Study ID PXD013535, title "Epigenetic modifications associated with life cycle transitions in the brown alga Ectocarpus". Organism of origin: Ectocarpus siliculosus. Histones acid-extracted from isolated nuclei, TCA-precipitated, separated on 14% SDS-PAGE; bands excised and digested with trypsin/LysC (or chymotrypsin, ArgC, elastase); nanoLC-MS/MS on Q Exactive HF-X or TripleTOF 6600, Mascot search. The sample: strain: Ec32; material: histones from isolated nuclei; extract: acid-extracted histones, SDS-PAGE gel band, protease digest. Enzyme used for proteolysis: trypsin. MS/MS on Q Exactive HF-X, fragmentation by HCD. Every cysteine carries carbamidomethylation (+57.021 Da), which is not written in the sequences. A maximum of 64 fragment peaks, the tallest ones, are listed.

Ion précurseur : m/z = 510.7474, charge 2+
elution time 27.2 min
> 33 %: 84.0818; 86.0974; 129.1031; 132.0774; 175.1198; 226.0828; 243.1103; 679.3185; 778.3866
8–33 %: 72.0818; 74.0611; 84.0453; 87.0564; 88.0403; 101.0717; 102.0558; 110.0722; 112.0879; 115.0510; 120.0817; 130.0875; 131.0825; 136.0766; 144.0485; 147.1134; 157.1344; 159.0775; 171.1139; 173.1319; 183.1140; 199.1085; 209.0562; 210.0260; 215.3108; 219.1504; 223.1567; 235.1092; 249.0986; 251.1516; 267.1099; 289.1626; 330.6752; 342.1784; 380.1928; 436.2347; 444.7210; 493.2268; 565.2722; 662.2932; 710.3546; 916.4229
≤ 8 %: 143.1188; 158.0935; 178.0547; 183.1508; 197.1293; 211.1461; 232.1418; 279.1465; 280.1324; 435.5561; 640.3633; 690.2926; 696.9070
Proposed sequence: NQVNEFGGR (very high)
Mods: none; Chemical formula: C42H65N15O15; Monoisotopic mass: 1019.4785 Da; Precursor error: +1.8 ppm; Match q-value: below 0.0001; Source protein: Vacuolar protein sorting-associated protein 29 (Esi_0039_0044, D7FZW9); Residues: 125-133
Fragment annotation: 679.3185 y6+, 243.1103 b2+, 778.3866 y7+, 226.0828 b2-NH3+, 175.1198 y1+, 120.0817 imm. F, 87.0564 a1+, 72.0818 imm. V, 436.2347 y4+, 289.1626 y3+, 565.2722 y5+, 342.1784 b3+, 102.0558 imm. E, 112.0879 imm. R-NH3, 101.0717 imm. Q, 84.0453 imm. E-H2O, 662.2932 y6-NH3+, 444.7210 y8-H2O++, 158.0935 y1-NH3+, 232.1418 y2+